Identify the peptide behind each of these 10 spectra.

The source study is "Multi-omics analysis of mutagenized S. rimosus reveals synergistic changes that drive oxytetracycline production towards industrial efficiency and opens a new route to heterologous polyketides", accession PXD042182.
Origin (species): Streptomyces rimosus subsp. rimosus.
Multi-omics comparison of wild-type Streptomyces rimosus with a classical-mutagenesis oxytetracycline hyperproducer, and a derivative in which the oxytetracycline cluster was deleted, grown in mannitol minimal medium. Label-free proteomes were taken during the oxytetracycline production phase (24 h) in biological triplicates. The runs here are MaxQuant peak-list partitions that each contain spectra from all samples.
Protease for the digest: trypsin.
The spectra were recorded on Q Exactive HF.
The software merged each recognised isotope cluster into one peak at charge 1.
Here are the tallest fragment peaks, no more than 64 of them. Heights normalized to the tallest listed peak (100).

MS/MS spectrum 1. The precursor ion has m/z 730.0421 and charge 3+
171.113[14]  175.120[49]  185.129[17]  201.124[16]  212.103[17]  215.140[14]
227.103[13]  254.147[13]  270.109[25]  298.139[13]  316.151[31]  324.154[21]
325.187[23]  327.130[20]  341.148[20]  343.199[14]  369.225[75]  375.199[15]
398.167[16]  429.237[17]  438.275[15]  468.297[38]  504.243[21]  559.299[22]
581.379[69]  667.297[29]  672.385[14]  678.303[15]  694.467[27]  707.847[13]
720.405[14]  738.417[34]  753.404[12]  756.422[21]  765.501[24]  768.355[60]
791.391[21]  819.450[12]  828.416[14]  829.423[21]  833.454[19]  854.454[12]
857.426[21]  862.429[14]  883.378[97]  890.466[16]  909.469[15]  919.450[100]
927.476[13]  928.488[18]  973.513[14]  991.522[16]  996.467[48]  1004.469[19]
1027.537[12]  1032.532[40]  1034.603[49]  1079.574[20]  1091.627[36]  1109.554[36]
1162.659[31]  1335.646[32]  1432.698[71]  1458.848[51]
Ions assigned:
171.113	b2
175.120	y1
324.154	int PPE
325.187	b4-H2O
343.199	b4
375.199	y3
438.275	b5-H2O
504.243	y4
707.847	y12-H2O++
738.417	b9-H2O
756.422	b9
768.355	y6
883.378	y7
996.467	y8
1079.574	b12
1109.554	y9
1335.646	y11
1432.698	y12
Candidate: LGATIAGTAPPELLDTYEAER
Reliability: very strong, 99%

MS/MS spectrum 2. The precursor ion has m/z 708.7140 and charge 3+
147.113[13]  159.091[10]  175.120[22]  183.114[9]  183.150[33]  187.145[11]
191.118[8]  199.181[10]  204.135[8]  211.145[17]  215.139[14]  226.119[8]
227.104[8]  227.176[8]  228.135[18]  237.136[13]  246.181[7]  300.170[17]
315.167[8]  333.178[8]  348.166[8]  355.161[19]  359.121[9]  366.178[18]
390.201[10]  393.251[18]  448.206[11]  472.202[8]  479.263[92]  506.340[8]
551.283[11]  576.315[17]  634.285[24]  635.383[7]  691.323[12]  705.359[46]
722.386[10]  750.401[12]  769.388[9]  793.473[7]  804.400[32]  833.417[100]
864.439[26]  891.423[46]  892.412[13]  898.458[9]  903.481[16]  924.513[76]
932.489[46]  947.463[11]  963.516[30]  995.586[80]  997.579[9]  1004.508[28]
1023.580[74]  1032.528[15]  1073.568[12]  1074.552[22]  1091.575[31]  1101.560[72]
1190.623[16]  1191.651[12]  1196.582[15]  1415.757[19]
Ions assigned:
147.113	y1
159.091	imm(W)
204.135	y2
228.135	int AGV
315.167	y3-H2O
333.178	y3
448.206	y4
551.283	y10++
634.285	y5
891.423	y8
903.481	y17-NH3++
924.513	b9
995.586	a10
1004.508	y9
1023.580	b10
1101.560	y10
Candidate: MGLLRPQAGVPLSGIWDEGK
Reliability: very strong, 99%

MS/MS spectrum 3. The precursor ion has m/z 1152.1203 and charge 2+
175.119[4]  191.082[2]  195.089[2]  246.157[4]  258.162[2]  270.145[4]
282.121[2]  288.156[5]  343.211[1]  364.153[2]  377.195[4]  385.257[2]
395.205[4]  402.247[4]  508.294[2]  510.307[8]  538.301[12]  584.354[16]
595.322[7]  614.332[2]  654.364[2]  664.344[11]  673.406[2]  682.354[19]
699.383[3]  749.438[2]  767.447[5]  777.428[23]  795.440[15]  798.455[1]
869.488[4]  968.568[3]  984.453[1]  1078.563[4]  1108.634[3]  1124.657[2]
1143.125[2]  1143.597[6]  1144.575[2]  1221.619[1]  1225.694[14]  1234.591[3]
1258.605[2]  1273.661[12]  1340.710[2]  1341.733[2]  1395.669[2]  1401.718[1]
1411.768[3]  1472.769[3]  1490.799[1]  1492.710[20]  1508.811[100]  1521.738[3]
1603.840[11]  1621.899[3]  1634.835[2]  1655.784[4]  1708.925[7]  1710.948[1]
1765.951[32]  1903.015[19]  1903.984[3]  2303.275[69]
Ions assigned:
175.119	y1
195.089	int HG
270.145	b3-H2O
282.121	int HGS
288.156	b3
385.257	y3
395.205	int LHGS
510.307	a5
538.301	b5
584.354	y5
595.322	b6
654.364	a7
664.344	b7-H2O
682.354	b7
699.383	y6
767.447	a8
777.428	b8-H2O
795.440	b8
798.455	y7
869.488	y8
968.568	y9
1078.563	b11
1124.657	y11
1143.125	precursor-H2O++
1225.694	y12
1340.710	y13
1411.768	y14
1490.799	y15-H2O
1508.811	y15
1621.899	y16
1708.925	y17
1765.951	y18
1903.015	y19
Candidate: SSLLHGSIPADTGVVAVDQAPIR
Reliability: very strong, 99%

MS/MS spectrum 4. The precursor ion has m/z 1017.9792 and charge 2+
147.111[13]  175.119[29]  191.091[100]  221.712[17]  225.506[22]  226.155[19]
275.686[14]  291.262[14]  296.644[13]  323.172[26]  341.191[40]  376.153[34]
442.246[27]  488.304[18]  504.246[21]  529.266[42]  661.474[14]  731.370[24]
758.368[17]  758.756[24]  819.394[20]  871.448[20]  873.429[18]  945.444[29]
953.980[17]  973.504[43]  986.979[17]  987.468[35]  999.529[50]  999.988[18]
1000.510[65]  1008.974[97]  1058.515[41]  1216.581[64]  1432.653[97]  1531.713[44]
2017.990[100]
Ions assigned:
147.111	y1
226.155	b2
323.172	b3-H2O
341.191	y3
376.153	int PDY
442.246	y4
504.246	b4
819.394	b7
987.468	y10
1008.974	precursor-H2O++
1058.515	y11
1216.581	y13
1432.653	y15
1531.713	y16
Candidate: KPDYVTDSAASGSGWATGHK
Reliability: strong, 90%

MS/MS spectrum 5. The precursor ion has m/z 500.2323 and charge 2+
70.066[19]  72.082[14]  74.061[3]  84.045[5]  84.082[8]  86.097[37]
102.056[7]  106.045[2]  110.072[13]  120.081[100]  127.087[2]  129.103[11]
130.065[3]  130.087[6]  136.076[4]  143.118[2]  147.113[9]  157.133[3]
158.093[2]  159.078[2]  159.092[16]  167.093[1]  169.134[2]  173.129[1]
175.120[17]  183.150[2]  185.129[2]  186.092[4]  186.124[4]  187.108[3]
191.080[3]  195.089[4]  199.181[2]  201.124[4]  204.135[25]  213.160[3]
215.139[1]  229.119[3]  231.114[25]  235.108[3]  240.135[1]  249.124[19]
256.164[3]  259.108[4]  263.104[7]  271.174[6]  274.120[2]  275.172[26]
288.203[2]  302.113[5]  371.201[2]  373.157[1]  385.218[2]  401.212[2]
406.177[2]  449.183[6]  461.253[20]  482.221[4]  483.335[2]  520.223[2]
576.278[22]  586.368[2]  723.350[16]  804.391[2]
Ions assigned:
84.045	imm(E-H2O)
84.082	imm(K-NH3)
102.056	a1
120.081	imm(F)
129.103	y1-H2O
130.087	y1-NH3
147.113	y1
159.092	imm(W)
186.124	y2-H2O
187.108	y2-NH3
204.135	y2
235.108	int FD-CO
249.124	a2
259.108	b2-H2O
263.104	int FD
274.120	int DW-CO
275.172	y3
302.113	int DW
406.177	b3-H2O
449.183	int FDW
461.253	y4
520.223	int FDWA
576.278	y5
723.350	y6
Candidate: EFFDWAGK
Reliability: very strong, 99%

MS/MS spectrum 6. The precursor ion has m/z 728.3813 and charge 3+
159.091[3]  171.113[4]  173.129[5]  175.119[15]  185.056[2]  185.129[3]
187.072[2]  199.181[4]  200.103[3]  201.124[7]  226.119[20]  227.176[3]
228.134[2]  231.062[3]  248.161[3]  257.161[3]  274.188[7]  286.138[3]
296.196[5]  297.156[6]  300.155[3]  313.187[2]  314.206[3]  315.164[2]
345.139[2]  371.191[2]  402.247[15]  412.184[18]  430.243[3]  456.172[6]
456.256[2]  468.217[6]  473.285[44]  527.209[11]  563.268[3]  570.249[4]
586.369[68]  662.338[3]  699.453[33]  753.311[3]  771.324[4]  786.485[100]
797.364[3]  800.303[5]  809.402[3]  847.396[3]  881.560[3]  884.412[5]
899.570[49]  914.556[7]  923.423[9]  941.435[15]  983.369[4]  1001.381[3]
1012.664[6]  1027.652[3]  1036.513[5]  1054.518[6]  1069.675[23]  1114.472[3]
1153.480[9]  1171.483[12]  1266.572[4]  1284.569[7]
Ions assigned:
171.113	int GL
173.129	int LS-CO
175.119	y1
185.129	int IA
187.072	int AD
199.181	int LL-CO
200.103	int QA
201.124	int LS
226.119	int PQ
227.176	int LL
228.134	int QV
231.062	b2
257.161	y2-NH3
274.188	y2
296.196	int LLS-H2O
297.156	int PQA
313.187	int IAQ
314.206	int LLS
315.164	int GSGL
345.139	int ADGT
402.247	y3
412.184	int DPQA
456.172	b4
456.256	y4-NH3
473.285	y4
527.209	b5
570.249	int PQADGT
586.369	y5
699.453	y6
786.485	y7
800.303	b8
881.560	y8-H2O
899.570	y8
983.369	b11-H2O
1001.381	b11
1069.675	y10
1114.472	b12
1153.480	b13-H2O
1171.483	b13
1266.572	b14-H2O
1284.569	b14
Candidate: DDPQADGTGSGLGLLSLIAQVR
Reliability: very strong, 99%

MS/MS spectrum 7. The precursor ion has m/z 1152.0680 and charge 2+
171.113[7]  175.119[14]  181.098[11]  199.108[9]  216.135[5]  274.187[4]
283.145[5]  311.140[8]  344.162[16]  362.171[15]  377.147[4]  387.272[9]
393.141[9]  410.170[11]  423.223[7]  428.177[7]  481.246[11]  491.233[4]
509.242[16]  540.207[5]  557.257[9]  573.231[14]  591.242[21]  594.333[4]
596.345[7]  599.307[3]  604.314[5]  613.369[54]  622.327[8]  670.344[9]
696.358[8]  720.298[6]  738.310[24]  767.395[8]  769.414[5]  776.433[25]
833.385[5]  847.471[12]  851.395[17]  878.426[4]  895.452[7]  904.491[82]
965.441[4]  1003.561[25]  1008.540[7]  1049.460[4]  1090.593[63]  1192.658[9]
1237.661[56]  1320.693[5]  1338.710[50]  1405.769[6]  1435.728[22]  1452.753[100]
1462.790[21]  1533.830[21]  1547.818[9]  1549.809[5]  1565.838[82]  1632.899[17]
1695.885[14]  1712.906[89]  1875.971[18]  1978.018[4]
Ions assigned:
171.113	int PT-CO
175.119	y1
181.098	int PT-H2O
199.108	int PT
274.187	y2
283.145	int YF-CO
311.140	int YF
344.162	int PTY-H2O
362.171	int PTY
387.272	y3
410.170	b5-H2O
428.177	b5
509.242	int PTYF
573.231	b6-H2O
591.242	b6
596.345	y5-NH3
613.369	y5
622.327	int PTYFL
720.298	b7-H2O
738.310	b7
776.433	y6
833.385	b8-H2O
847.471	y7
851.395	b8
904.491	y8
965.441	b9
1003.561	y9
1049.460	b10-NH3
1090.593	y10
1237.661	y11
1320.693	y12-H2O
1338.710	y12
1435.728	y13-NH3
1452.753	y13
1547.818	y14-H2O
1565.838	y14
1695.885	y15-NH3
1712.906	y15
1875.971	y16
Candidate: GGDPTYFLNTFSVGAYPELVR
Reliability: very strong, 99%

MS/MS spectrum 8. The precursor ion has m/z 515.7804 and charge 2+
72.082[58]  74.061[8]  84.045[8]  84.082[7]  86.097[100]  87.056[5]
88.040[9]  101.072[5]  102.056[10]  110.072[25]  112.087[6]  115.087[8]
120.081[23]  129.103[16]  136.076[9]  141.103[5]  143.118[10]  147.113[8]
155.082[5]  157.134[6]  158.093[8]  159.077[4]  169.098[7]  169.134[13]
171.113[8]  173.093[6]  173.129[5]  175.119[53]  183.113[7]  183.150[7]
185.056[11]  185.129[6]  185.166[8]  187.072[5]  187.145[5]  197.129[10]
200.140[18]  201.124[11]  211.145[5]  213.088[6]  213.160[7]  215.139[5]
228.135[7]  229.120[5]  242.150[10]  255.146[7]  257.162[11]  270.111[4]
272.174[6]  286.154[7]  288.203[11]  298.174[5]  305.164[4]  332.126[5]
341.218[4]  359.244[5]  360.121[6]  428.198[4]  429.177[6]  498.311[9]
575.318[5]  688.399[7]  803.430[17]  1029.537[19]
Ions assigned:
74.061	imm(T)
86.097	imm(L/I)
87.056	a1
88.040	imm(D)
112.087	imm(R-NH3)
158.093	y1-NH3
175.119	y1
200.140	a2
228.135	b2
288.203	y2
359.244	y3
575.318	y5
688.399	y6
803.430	y7
Candidate: NLDLTDALR
Reliability: very strong, 99%

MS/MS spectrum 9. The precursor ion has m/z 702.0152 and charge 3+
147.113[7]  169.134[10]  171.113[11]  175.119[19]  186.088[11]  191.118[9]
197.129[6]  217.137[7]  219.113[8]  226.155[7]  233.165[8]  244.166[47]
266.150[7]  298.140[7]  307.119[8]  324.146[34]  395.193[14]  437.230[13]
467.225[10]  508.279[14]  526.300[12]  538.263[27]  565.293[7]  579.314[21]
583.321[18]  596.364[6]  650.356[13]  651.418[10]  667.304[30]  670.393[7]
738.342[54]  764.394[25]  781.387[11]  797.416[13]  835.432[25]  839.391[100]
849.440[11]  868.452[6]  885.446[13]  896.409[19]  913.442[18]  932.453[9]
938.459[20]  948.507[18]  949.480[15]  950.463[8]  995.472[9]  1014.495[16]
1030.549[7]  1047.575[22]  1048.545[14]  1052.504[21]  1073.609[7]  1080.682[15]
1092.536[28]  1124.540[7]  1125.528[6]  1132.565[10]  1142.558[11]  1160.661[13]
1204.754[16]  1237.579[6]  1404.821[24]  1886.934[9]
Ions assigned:
175.119	y1
508.279	y4
538.263	y10-NH3++
596.364	b5
781.387	y7
885.446	a8
896.409	y8
913.442	b8
995.472	y9
1092.536	y10
Candidate: HVIFVDSDVPVDGESFVSR
Reliability: strong, 90%

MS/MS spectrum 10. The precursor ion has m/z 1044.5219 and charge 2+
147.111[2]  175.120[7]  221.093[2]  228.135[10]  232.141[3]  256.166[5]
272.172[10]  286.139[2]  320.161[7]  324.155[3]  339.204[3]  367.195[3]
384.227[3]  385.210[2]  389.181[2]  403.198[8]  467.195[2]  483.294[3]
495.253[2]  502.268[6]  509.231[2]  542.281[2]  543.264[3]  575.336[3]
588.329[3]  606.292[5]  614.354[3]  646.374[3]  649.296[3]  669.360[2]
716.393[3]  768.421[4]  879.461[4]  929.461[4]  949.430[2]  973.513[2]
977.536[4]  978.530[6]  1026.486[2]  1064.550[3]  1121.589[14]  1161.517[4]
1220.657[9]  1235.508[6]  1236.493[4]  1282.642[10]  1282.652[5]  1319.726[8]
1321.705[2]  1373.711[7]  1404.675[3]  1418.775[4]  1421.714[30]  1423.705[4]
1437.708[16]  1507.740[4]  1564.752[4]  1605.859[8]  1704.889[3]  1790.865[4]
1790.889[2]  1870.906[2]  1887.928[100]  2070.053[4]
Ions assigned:
175.120	y1
256.166	int ALA
324.155	int PPE
385.210	int EALA
606.292	int PPEGPQ
973.513	y8
1282.642	y11
1507.740	y13
1564.752	y14
1790.865	y16
1870.906	y17-NH3
1887.928	y17
Candidate: VTPPEGPQPPDEALAEWVR
Reliability: strong, 90%